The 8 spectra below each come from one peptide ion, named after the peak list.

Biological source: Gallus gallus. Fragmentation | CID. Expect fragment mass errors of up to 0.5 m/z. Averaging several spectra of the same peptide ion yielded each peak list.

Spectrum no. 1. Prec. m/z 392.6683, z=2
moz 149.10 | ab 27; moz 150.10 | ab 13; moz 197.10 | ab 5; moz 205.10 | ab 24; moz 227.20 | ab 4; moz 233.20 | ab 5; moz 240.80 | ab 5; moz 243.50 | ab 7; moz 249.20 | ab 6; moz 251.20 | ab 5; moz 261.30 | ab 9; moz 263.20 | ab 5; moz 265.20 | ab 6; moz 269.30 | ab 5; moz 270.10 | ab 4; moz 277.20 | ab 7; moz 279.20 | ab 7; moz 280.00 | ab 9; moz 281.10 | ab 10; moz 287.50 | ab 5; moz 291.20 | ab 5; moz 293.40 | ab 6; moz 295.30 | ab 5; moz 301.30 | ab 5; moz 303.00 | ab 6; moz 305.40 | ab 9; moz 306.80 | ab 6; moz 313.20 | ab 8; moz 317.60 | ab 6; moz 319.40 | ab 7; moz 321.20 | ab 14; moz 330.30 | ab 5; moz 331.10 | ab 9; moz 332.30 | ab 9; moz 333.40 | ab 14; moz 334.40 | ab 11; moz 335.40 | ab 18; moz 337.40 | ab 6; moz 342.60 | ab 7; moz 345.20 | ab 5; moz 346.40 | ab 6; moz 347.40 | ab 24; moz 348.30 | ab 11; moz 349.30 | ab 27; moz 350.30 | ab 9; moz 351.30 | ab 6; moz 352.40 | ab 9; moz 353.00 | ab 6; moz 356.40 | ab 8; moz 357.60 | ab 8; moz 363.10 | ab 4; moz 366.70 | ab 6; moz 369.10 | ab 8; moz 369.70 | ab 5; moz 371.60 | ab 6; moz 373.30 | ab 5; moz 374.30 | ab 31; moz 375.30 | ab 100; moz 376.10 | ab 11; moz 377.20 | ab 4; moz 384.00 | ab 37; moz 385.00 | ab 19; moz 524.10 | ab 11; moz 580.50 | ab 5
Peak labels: y(2) +NK at 261.30 | b(2) +FG at 205.10 | b(5) +ECS at 524.10 | y(3)-H2O at 330.30 | precursor-H2O 2+ at 384.00
Candidate sequences:
* FGECSNK: probable
Elemental formula: C32H49N9O12S; Bonds covered: 2 of 6; Residues whose order the peaks leave open: F1-G2, E3-S5, N6-K7

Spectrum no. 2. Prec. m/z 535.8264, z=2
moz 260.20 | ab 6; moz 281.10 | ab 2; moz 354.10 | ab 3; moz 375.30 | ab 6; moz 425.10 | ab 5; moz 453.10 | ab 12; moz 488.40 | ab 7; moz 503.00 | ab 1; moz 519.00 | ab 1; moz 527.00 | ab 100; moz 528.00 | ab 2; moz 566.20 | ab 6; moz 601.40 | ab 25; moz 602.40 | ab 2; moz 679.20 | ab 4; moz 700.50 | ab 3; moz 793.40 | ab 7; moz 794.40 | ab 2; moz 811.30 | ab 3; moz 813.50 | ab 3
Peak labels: y(2) +IK at 260.20 | y(3) +D at 375.30 | y(4) +L at 488.40 | y(5) +L at 601.40 | y(6) +V at 700.50 | y(7) +L at 813.50 | b(7) at 811.30 | b(3)-NH3 at 354.10 | b(4)-NH3 at 453.10 | b(5)-NH3 at 566.20 | b(7)-H2O at 793.40 | precursor-H2O 2+ at 527.00 | y(5) iso1 at 602.40
Candidate sequences:
* QELVLLDIK: secure
Elemental formula: C49H87N11O15; Bonds covered: 6 of 8; Residues whose order the peaks leave open: Q1-E2, I8-K9

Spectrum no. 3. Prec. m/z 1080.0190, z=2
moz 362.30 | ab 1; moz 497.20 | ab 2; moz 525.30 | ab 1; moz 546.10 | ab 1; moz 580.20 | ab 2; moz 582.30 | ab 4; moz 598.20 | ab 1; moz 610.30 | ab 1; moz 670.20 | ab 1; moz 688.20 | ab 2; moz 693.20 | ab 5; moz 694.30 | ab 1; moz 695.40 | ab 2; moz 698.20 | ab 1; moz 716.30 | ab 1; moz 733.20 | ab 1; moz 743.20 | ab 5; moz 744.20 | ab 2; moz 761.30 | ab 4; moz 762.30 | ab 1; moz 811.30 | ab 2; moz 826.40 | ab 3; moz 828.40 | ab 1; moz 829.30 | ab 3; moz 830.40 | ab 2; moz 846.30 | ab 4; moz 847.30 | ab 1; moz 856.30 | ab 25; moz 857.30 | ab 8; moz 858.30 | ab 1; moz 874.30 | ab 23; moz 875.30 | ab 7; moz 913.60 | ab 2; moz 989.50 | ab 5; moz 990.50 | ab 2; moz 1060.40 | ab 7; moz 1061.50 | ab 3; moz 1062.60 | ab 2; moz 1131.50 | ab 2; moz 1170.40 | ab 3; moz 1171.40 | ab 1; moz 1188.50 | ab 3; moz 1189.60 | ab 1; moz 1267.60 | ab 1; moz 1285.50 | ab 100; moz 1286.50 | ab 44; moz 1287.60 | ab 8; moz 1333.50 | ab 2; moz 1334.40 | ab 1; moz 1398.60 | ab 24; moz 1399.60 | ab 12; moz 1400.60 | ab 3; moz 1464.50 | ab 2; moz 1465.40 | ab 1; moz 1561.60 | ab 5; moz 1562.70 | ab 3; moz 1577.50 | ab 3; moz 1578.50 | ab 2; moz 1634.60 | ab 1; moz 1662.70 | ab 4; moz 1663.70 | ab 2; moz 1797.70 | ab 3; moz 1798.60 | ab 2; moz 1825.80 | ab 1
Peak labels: y(5) at 582.30 | y(6) +L at 695.40 | y(7) +M at 826.40 | y(8) +Y at 989.50 | y(9) +A at 1060.40 | y(10) +A at 1131.50 | y(11) +G at 1188.50 | y(12) +P at 1285.50 | y(13) +L at 1398.60 | y(14) +Y at 1561.60 | y(15) +T at 1662.70 | y(16) 2+ +Y at 913.60 | b(4) at 598.20 | b(5) +Y at 761.30 | b(6) +L at 874.30 | b(11) at 1333.50 | b(13) +ML at 1577.50 | b(15) +GY at 1797.70 | b(4)-H2O at 580.20 | b(5)-H2O at 743.20 | b(6)-H2O at 856.30 | a(6) at 846.30 | b(5)-H2O iso1 at 744.20 | b(5) iso1 at 762.30 | b(6)-H2O iso1 at 857.30 | b(6) iso1 at 875.30 | y(8) iso1 at 990.50 | y(9) iso1 at 1061.50 | y(11) iso1 at 1189.60 | y(12) iso1 at 1286.50 | b(11) iso1 at 1334.40 | y(13) iso1 at 1399.60 | y(14) iso1 at 1562.70 | b(13) iso1 at 1578.50 | y(15) iso1 at 1663.70 | b(15) iso1 at 1798.60
Candidate sequences:
* WFYTYLPGAAYMLGYSQK: secure
Elemental formula: C106H143N21O26S; Bonds covered: 13 of 17; Residues whose order the peaks leave open: W1-F2, G14-Y15, S16-K18

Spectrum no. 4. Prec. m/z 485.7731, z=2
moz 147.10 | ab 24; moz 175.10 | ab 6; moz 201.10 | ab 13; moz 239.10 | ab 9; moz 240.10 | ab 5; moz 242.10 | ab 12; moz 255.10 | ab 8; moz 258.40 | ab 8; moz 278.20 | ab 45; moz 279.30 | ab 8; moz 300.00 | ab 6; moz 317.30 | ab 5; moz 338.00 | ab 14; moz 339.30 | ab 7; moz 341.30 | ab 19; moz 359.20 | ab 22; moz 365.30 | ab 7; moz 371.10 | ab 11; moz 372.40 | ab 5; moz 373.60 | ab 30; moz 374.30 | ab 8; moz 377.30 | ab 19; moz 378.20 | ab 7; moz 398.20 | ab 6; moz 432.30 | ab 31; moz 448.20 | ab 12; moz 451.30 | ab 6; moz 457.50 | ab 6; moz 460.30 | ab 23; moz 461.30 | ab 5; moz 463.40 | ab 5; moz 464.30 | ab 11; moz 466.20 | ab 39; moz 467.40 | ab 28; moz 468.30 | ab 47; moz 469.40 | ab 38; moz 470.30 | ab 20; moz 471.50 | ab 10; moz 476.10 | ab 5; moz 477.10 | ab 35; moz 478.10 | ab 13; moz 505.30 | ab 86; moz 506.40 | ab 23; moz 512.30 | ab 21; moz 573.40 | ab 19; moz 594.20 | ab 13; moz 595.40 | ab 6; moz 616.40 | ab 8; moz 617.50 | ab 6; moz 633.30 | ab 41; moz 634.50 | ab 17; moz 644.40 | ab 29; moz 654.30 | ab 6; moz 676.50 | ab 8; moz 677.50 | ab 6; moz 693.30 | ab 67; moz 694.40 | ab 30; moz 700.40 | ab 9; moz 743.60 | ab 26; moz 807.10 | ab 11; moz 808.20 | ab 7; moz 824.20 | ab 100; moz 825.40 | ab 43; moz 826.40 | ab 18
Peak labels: y(1) +K at 147.10 | y(2) +M at 278.20 | y(3) +V at 377.30 | y(4) +Q at 505.30 | y(5) +Q at 633.30 | y(5) 2+ at 317.30 | y(6) 2+ +L at 373.60 | b(3) +E(pyro)LL at 338.00 | b(4) +Q at 466.20 | b(5) +Q at 594.20 | b(6) +V at 693.30 | b(7) +M at 824.20 | y(3)-H2O at 359.20 | b(4)-H2O at 448.20 | precursor-H2O 2+ at 477.10 | y(4) iso1 at 506.40 | b(6) iso1 at 694.40
Candidate sequences:
* E(pyro)LLQQVMK: secure
Elemental formula: C43H75N11O12S; Bonds covered: 6 of 7; Residues whose order the peaks leave open: E1-L2

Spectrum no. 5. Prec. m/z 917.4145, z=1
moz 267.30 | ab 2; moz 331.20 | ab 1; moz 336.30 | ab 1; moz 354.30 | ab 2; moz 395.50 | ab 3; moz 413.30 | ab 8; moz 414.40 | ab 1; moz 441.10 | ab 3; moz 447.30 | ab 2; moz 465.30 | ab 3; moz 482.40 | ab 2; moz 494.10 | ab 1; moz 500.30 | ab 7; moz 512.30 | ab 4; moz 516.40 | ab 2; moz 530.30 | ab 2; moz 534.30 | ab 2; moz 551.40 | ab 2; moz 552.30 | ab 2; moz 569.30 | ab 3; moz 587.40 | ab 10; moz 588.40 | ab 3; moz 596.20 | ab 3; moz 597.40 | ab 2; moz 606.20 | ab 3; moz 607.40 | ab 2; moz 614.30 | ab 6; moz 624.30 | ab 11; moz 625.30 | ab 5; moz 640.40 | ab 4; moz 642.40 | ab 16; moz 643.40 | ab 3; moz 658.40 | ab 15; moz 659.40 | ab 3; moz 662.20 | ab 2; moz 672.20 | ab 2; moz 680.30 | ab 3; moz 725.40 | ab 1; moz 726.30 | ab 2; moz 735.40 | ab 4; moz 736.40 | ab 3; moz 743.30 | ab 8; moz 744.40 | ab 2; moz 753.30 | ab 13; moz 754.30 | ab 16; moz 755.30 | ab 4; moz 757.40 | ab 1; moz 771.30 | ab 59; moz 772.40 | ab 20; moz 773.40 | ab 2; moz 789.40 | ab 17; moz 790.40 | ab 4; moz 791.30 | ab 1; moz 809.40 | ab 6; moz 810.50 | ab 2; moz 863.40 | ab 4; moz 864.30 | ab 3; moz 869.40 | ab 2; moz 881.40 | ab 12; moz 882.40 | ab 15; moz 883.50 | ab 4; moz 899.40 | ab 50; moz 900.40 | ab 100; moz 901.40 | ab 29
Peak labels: y(5) at 587.40 | y(6) +A at 658.40 | b(6) at 642.40 | b(7) +E at 771.30 | b(6)-H2O at 624.30 | b(7)-H2O at 753.30 | a(7) at 743.30 | precursor-H2O at 899.40 | precursor-NH3 at 900.40 | y(5) iso1 at 588.40 | b(6)-H2O iso1 at 625.30 | b(6) iso1 at 643.40 | y(6) iso1 at 659.40 | b(7) iso1 at 772.40
Candidate sequences:
* C(cam)VASSHEK: secure
Elemental formula: C36H60N12O14S; Bonds covered: 4 of 7; Residues whose order the peaks leave open: C1-V2, S4-H6

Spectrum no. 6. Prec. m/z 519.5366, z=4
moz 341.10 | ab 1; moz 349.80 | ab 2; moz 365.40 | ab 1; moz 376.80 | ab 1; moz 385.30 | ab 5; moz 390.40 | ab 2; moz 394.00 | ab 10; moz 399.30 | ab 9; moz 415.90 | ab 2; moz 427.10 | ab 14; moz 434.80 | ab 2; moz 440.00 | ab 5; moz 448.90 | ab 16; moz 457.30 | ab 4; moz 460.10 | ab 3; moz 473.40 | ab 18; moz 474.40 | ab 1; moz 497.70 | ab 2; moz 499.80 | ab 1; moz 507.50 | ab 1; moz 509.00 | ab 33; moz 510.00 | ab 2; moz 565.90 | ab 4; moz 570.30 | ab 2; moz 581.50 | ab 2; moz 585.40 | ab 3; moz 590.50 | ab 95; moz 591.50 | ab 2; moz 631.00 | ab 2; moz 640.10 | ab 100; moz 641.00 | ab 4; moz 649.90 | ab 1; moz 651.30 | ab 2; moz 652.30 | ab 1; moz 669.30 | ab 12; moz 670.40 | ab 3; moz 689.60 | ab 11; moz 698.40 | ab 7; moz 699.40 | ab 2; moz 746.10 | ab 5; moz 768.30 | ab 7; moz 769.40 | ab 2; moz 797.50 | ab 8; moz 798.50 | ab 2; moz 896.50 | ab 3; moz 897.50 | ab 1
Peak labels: y(8) 2+ at 473.40 | y(9) 2+ +A at 509.00 | y(10) 2+ +Y at 590.50 | y(10) 3+ at 394.00 | y(11) 2+ +V at 640.10 | y(11) 3+ at 427.10 | y(12) 2+ +V at 689.60 | y(13) 2+ +L at 746.10 | b(5) at 457.30 | b(6) +Q at 585.40 | b(7) +L at 698.40 | b(7) 2+ at 349.80 | b(8) +V at 797.50 | b(8) 2+ at 399.30 | b(9) +V at 896.50 | b(9) 2+ at 448.90 | b(11) 2+ +YA at 565.90 | b(7) iso1 at 699.40 | b(8) iso1 at 798.50 | b(9) iso1 at 897.50
Candidate sequences:
* KTGGLQLVVYADTDSVRPR: secure
Elemental formula: C90H151N27O29; Bonds covered: 7 of 18; Residues whose order the peaks leave open: K1-L5, D12-R19

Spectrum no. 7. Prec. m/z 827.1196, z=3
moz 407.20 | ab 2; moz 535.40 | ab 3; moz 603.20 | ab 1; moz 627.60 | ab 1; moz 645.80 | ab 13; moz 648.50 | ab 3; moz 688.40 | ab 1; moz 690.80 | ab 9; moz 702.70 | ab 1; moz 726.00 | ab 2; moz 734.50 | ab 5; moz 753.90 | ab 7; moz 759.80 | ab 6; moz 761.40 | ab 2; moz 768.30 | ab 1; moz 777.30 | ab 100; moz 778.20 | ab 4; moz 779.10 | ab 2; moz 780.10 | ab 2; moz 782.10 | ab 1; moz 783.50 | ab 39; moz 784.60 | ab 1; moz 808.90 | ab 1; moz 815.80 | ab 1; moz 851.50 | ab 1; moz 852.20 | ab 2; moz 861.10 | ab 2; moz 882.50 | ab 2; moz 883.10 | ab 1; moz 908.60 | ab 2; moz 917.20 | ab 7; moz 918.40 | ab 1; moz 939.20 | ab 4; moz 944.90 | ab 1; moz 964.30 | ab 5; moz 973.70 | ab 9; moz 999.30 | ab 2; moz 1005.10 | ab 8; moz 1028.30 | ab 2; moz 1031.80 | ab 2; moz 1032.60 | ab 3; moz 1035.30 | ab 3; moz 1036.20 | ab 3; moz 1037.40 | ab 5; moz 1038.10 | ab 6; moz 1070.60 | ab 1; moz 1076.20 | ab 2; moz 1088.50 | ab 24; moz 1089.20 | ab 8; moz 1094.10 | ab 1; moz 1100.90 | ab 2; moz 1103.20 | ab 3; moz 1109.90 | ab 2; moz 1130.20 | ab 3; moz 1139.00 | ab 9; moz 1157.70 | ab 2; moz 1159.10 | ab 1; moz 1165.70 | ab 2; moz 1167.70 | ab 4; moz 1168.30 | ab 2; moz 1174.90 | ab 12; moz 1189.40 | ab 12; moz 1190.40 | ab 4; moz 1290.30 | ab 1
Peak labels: y(12) 2+ at 645.80 | y(20) 2+ at 1005.10 | b(12) at 1189.40 | b(17) 2+ at 882.50 | b(18) 2+ +I at 939.20 | b(21) 2+ +DAI at 1088.50 | b(22) 2+ +T at 1139.00 | b(23) 2+ +A at 1174.90 | b(22)-H2O 2+ at 1130.20 | b(23)-H2O 2+ at 1165.70 | b(12) iso1 at 1190.40
Candidate sequences:
* FLPISSSSAADIPVHIQIDAITAL: secure
Elemental formula: C113H183N27O35; Bonds covered: 7 of 23; Residues whose order the peaks leave open: F1-I4, S5-I12, P13-Q17, D19-I21

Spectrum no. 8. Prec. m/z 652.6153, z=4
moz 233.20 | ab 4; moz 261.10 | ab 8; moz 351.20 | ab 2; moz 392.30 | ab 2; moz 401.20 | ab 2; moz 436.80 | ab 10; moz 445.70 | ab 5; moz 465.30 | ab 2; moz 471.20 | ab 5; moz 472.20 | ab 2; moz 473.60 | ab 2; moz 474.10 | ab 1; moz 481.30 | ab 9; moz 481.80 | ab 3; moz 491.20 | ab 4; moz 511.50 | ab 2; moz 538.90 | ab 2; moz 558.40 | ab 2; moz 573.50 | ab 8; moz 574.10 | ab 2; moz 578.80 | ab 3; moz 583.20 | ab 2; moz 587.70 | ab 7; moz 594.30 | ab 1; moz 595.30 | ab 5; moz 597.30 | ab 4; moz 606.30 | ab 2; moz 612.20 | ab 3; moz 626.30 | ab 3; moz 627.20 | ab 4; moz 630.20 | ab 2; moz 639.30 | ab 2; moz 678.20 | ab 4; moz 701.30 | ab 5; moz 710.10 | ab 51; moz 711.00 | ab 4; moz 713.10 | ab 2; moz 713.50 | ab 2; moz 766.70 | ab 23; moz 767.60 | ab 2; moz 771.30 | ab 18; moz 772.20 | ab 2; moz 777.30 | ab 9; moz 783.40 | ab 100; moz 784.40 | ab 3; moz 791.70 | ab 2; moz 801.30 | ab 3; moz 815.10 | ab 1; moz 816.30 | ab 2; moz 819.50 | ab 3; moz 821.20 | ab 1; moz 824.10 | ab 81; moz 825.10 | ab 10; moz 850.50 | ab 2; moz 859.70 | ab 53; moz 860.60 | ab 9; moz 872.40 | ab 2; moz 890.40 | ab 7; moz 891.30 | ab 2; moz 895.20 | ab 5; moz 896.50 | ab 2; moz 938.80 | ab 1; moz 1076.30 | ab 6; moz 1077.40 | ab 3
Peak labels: y(13) 2+ at 710.10 | y(14) 2+ +I at 766.70 | y(15) 2+ +D at 824.10 | y(16) 2+ +A at 859.70 | y(16) 3+ at 573.50 | y(17) 2+ +A at 895.20 | y(23) 3+ at 783.40 | b(2) +FL at 261.10 | b(4) +PI at 471.20 | b(8) at 819.50 | b(9) +A at 890.40 | b(10) 2+ +A at 481.30 | b(11) +D at 1076.30 | b(12) 2+ +I at 595.30 | y(23)-H2O 3+ at 777.30 | b(6)-H2O at 627.20 | b(8)-H2O at 801.30 | a(2) at 233.20 | b(9) iso1 at 891.30 | b(11) iso1 at 1077.40
Candidate sequences:
* FLPISSSSAADIPVHIQIDAITALK: secure
Elemental formula: C119H195N29O36; Bonds covered: 7 of 24; Residues whose order the peaks leave open: F1-L2, P3-I4, P13-K25